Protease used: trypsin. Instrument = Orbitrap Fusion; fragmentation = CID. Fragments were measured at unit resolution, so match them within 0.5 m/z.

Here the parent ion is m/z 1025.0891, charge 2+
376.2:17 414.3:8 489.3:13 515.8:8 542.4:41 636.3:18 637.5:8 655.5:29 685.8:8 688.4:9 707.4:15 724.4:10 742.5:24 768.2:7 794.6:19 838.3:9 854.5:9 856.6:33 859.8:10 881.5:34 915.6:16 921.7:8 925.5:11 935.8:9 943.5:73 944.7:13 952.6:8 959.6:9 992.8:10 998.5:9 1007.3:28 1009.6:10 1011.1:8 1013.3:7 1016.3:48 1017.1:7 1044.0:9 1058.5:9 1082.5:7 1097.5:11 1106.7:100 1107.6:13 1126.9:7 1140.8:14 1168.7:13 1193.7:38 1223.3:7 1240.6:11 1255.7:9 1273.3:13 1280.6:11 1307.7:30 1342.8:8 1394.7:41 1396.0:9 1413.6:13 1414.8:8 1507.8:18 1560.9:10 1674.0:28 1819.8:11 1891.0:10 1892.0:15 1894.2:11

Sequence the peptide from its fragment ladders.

The precursor ion at m/z 1025.0891 carries charge 2+, so its neutral mass is 2048.164 Da.

y ladder as read from the C-terminus, with water plus a proton (19.018) as the base:
y1 376.2: +357.2 = K(+229.16)
y2 489.3: +113.1 = L/I
y3 636.3: +147.0 = F
y4 707.4: +71.1 = A
y5 794.6: +87.2 = S
y6 881.5: +86.9 = S
y7 952.6: +71.1 = A
y8 1009.6: +57.0 = G
y9 1106.7: +97.1 = P
y10 1193.7: +87.0 = S
y11 1307.7: +114.0 = N
y12 1394.7: +87.0 = S
y13 1507.8: +113.1 = L/I
Delta mass, final y ion to intact peptide (MH+): 541.4 = maybe R + R, after taking off the terminal +229.16

The b-ion series, read from the N-terminus, with a start of 1.007 (one proton):
b2 414.3: +413.3 = tentatively A + L/I, or P + S, after taking off the terminal +229.16, order unknown
b3 542.4: +128.1 = Q
b4 655.5: +113.1 = L/I
b5 742.5: +87.0 = S
b6 856.6: +114.1 = N
b7 943.5: +86.9 = S
b9 1097.5: +154.0 = tentatively G + P, order unknown
b10 1168.7: +71.2 = A
b11 1255.7: +87.0 = S
b12 1342.8: +87.1 = S
b13 1413.6: +70.8 = A
b14 1560.9: +147.3 = F
b15 1674.0: +113.1 = L/I
Delta (MH+ - H2O - last b): 357.2 = K(+229.16)

These steps get as far as {413.3}QLSNSPGASSAFLK[+229.1629], leaving the gaps open. I and L are not distinguished.

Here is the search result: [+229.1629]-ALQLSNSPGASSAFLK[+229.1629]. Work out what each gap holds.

[+229.1629]-AL weighs 413.284, for the gap of 413.3.
The peptide's calculated mass is 2048.167 Da.

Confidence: almost certain
Annotation:
1106.7	y9
943.5	b7
1016.3	p-H2O 2+
542.4	b3
1394.7	y12
1193.7	y10
881.5	y6
856.6	b6
1307.7	y11
655.5	b4
1674.0	b15
742.5	b5
794.6	y5
1507.8	y13
636.3	y3
376.2	y1
915.6	a7
707.4	y4
1107.6	y9 M+1
944.7	b7 M+1
489.3	y2
1413.6	b13
1168.7	b10
925.5	b7-H2O
1097.5	b9
1009.6	y8
1560.9	b14
724.4	b5-H2O
1255.7	b11
1414.8	b13 M+1
414.3	b2
952.6	y7
1342.8	b12